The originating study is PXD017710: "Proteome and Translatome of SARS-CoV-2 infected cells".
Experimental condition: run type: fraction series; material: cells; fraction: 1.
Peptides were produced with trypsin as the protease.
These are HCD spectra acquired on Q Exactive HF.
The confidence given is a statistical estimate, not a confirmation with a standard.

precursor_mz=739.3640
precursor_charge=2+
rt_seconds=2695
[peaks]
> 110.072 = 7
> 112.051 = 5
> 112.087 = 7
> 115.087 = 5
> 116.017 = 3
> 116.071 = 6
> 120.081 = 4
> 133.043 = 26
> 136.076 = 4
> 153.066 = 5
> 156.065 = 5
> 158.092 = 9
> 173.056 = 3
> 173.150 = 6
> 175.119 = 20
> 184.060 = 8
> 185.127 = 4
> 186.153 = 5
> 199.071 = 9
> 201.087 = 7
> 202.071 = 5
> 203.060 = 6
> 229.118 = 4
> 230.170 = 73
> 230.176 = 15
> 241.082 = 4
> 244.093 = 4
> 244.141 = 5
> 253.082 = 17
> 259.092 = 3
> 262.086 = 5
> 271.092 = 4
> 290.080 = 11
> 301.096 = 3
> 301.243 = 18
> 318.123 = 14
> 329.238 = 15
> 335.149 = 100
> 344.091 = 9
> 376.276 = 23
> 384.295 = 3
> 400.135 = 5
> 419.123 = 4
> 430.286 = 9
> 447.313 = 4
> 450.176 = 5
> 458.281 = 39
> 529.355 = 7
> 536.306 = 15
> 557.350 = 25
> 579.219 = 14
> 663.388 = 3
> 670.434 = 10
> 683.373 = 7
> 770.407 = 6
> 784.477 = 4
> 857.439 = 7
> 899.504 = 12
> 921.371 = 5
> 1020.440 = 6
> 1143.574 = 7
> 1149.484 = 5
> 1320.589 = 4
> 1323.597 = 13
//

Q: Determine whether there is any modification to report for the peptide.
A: The answer is yes: a TMT 6/10/11-plex tag on the N-terminus and carbamidomethylation on C9.

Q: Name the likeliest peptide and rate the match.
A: {"(tmt)-VEVLNDEDC(cam)R": "99%"}

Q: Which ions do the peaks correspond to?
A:
- 112.087: immonium R-17
- 133.043: immonium C(cam)
- 158.092: y1-17
- 175.119: y1
- 229.118: int EV
- 230.170: tag ion
- 301.243: a1
- 318.123: y2-17
- 329.238: b1
- 335.149: y2
- 430.286: a2
- 450.176: y3
- 458.281: b2
- 529.355: a3
- 557.350: b3
- 579.219: y4
- 670.434: b4
- 784.477: b5
- 899.504: b6
- 921.371: y7
- 1020.440: y8
- 1143.574: b8
- 1149.484: y9

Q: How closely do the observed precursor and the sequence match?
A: Error +3.6 ppm vs. calculated m/z 739.3614.

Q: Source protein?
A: Nucleoredoxin (NXN, Q6DKJ4), residues 294 to 303.